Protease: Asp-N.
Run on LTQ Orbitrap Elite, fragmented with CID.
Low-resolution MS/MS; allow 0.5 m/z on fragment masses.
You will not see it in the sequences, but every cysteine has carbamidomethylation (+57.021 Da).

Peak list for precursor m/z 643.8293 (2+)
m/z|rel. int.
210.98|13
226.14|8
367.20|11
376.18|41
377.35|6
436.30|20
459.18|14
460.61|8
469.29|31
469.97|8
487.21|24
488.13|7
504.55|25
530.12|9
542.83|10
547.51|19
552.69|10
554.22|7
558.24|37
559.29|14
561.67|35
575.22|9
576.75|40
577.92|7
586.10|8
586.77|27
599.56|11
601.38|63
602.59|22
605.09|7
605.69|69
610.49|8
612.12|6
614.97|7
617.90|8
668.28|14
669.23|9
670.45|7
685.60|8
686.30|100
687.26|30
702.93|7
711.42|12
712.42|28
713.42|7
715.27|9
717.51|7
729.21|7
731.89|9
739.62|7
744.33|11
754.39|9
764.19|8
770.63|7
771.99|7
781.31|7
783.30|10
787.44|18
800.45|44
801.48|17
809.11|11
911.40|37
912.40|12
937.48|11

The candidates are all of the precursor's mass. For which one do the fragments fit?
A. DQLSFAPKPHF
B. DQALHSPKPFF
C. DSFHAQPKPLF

Final answer: C, DSFHAQPKPLF. Matched b and y ions: 2 for A, 4 for B and 15 for C.

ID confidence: 0.99
Matched peaks: 376.18 is y3, 377.35 is y3 isotope, 459.18 is a4, 469.29 is y8²⁺, 487.21 is b4, 488.13 is b4 isotope, 542.83 is y9²⁺, 558.24 is b5, 559.29 is b5 isotope, 601.38 is y5, 668.28 is b6-H2O, 686.30 is b6, 687.26 is b6 isotope, 712.42 is y6-NH3, 713.42 is y6-NH3 isotope, 783.30 is b7, 800.45 is y7, 801.48 is y7 isotope, 911.40 is b8, 912.40 is b8 isotope, 937.48 is y8